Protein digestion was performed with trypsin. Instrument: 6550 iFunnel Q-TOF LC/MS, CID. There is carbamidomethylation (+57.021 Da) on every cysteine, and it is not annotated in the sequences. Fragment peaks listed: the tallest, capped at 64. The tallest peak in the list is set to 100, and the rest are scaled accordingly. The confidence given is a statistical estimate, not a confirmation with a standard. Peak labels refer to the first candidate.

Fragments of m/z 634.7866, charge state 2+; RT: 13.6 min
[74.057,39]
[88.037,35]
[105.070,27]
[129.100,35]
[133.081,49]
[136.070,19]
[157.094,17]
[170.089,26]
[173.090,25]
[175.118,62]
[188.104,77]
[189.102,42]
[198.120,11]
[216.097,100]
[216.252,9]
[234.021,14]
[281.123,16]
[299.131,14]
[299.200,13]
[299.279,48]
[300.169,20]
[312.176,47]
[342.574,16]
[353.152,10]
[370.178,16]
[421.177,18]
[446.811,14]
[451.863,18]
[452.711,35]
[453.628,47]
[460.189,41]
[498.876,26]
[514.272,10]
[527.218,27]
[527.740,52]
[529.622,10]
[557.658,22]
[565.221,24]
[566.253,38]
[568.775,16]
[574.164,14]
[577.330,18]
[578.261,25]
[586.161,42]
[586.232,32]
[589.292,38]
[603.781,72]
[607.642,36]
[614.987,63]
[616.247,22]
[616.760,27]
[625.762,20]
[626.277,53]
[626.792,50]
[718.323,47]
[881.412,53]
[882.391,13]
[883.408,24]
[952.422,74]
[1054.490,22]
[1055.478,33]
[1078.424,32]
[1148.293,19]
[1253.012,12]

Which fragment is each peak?
175.12 → y1 +R
312.18 → y2 +H
718.32 → y5 +ENY
952.42 → y7 +AY
216.10 → b2 +NT
299.13 → b3-H2O
188.10 → a2

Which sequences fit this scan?
NTTAYENYHR, probability 99%

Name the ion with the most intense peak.
m/z 216.097 represents b2, namely the first 2 residues (NT), charge 1+.